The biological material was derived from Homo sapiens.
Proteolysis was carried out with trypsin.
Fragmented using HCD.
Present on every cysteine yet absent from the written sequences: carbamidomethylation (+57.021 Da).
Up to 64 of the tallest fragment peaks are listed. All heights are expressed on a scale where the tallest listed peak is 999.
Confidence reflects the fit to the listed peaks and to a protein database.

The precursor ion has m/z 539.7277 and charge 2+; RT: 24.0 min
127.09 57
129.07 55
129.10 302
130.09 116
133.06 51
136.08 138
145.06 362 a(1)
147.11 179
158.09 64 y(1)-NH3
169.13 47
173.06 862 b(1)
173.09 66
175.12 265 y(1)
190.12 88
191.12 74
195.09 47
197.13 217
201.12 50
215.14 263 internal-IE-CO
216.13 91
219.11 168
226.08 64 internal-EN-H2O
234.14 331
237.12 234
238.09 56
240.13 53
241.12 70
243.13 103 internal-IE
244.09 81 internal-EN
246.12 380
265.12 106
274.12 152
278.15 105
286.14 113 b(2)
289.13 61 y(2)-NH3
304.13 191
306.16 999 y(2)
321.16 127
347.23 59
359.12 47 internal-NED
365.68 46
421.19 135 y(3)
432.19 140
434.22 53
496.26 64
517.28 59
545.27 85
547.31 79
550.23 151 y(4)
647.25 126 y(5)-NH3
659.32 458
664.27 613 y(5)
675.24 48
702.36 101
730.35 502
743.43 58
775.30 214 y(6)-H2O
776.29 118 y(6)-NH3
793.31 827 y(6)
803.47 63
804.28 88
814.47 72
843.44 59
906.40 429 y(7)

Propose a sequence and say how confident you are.
[Carbamyl]-EIENEDMR - near certain, 99%

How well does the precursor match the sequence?
The error is +1.1 ppm relative to the theoretical m/z of 539.7271.

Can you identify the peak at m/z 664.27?
m/z 664.27, ion y(5), the last 5 residues (NEDMR), charge 1+.

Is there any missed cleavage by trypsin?
Count: 0.